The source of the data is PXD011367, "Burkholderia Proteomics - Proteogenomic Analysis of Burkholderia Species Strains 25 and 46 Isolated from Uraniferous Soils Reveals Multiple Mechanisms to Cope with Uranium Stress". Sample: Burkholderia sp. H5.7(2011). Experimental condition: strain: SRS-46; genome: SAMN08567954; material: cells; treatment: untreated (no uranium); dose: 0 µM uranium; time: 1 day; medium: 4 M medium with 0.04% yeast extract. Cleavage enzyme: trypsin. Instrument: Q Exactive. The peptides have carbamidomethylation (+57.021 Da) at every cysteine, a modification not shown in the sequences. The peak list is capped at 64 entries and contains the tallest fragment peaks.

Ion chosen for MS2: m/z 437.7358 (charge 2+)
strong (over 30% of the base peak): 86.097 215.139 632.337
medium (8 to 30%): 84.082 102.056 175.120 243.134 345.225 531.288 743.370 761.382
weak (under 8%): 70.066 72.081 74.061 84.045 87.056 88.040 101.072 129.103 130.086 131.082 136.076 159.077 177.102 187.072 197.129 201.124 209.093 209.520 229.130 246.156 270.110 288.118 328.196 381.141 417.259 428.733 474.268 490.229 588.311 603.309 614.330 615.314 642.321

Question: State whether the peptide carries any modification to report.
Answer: No, nothing to report.

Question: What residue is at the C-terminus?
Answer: Arginine, i.e. R.

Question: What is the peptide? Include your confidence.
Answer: {"LETGEVAR": 0.99}

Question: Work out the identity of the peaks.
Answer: 86.10 [imm(L/I)] | 632.34 [y6] | 215.14 [a2] | 243.13 [b2] | 531.29 [y5] | 761.38 [y7] | 175.12 [y1] | 102.06 [imm(E)] | 345.23 [y3] | 743.37 [y7-H2O] | 72.08 [imm(V)] | 246.16 [y2] | 474.27 [y4] | 84.05 [imm(E-H2O)] | 74.06 [imm(T)] | 288.12 [int ETG] | 428.73 [parent-H2O++] | 159.08 [int TG] | 187.07 [int GE] | 229.13 [y2-NH3] | 614.33 [y6-H2O] | 615.31 [y6-NH3] | 131.08 [int TG-CO] | 328.20 [y3-NH3] | 270.11 [int ETG-H2O]